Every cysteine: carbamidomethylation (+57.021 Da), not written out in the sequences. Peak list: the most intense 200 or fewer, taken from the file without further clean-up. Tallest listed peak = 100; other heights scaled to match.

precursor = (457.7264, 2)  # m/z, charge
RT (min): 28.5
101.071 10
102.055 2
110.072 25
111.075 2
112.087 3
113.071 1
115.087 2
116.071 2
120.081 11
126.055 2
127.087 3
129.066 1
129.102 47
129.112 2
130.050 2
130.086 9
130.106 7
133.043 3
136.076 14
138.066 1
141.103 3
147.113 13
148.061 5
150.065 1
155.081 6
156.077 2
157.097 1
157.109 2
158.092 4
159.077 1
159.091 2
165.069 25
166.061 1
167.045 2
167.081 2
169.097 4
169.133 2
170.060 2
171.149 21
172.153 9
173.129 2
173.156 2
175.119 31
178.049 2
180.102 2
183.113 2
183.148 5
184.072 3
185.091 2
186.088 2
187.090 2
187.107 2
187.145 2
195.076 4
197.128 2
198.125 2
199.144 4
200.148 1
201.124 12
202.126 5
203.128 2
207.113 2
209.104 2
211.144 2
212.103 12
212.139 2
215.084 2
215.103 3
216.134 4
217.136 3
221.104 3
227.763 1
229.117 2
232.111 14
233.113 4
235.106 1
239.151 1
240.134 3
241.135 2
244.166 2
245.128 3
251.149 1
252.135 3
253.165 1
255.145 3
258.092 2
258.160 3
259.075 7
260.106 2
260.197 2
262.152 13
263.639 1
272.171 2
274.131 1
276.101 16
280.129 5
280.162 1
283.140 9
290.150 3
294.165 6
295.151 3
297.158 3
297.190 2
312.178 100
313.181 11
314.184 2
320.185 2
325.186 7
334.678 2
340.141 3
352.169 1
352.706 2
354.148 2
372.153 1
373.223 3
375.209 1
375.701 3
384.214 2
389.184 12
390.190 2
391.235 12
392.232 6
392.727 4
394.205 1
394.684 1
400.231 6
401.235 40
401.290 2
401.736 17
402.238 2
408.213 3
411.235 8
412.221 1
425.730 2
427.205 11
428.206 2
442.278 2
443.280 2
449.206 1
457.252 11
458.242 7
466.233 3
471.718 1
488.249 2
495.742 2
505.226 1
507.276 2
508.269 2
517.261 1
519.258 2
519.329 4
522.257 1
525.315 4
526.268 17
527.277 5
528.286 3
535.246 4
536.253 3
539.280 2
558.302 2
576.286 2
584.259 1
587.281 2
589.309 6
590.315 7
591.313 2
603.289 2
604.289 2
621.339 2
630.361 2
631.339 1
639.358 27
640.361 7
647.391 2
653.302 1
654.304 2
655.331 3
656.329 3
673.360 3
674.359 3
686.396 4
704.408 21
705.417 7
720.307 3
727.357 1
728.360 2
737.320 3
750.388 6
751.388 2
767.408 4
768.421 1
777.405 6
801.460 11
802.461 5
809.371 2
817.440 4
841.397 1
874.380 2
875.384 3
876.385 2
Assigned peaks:
175.119 → y1
312.178 → y2
427.205 → y3
263.639 → y4²⁺
639.358 → y5
320.185 → y5²⁺
384.214 → y6²⁺
276.101 → b2
389.184 → b3
488.249 → b4
157.109 → y1-H2O
158.092 → y1-NH3
294.165 → y2-H2O
295.151 → y2-NH3
750.388 → y6-NH3
375.209 → y6-H2O²⁺
375.701 → y6-NH3²⁺
212.103 → b2-CH4SO
258.092 → b2-H2O
259.075 → b2-NH3
325.186 → b3-CH4SO
539.280 → b5-CH4SO
425.730 → precursor-CH4SO²⁺
101.071 → Q immonium
110.072 → H immonium
112.087 → R-NH3 immonium
129.112 → R immonium
111.075 → H immonium isotope
313.181 → y2 isotope
314.184 → y2 2nd isotope
390.190 → b3 isotope
428.206 → y3 isotope
640.361 → y5 isotope
751.388 → y6-NH3 isotope
Leading candidate: M(ox)QLVDHR (90%)
Modifications: oxidation on M1
Calculated monoisotopic mass: 913.4440 Da
Precursor mass error: -6.3 ppm
Intensity explained: 32%
Cleavages seen: 6 of 6
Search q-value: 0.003
Protein match: Probable ATP-dependent RNA helicase DDX17 (DDX17, Q92841)
Location: 549-555
Taxon: Homo sapiens
Measured neutral mass: 913.438 Da

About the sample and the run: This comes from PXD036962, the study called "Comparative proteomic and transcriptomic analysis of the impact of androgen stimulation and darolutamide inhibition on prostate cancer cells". The analysed material came from Homo sapiens. Recorded for this sample: strain: VCaP; material: prostate cancer cell line. Protease: trypsin. Mass spectrometer Q Exactive Plus, fragmentation HCD.